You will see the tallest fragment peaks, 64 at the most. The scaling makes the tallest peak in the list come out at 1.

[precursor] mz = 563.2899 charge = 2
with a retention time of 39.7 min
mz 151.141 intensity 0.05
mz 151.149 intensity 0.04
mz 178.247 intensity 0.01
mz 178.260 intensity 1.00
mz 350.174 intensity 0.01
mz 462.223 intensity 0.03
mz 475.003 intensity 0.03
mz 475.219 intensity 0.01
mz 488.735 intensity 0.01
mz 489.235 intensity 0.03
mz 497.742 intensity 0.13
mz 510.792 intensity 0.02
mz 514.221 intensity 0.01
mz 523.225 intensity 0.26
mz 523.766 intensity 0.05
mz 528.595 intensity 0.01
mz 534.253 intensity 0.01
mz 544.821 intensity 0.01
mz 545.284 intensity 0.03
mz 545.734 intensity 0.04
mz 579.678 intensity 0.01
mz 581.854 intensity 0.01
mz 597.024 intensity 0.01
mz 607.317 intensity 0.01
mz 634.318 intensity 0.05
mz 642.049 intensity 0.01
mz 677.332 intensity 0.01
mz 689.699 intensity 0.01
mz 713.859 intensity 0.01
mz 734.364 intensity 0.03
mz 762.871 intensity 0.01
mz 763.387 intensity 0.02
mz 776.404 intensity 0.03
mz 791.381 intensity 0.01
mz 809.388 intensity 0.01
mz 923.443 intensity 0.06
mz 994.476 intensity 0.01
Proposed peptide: RFQSSAVM(+15.99)AL (99%)
PTMs: oxidation on M8; Calculated monoisotopic mass: 1124.5648 Da; Error: +0.4 ppm; Share of listed intensity explained: 14%; Backbone bonds with an ion: 5 of 9; Residues whose order the peaks leave open: R1-S4, S5-A6
Annotation: y3 at 350.174 | y6 at 607.317 | b6 at 677.332 | b7 at 776.404 | b8 at 923.443 | b8++ at 462.223 | b9 at 994.476 | b9++ at 497.742 | b9-H2O++ at 488.735

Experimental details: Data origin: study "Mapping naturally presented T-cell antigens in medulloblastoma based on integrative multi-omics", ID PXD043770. Sample origin: Homo sapiens. Sample details: material: brain tumor tissue; clinical group: medulloblastoma; extract: HLA class I immunoprecipitation (W6/32). Keep in mind that nobody digested this sample with a protease before measuring it. The peptide ions were fragmented by CID; the mass spectrometer was Orbitrap Fusion Lumos.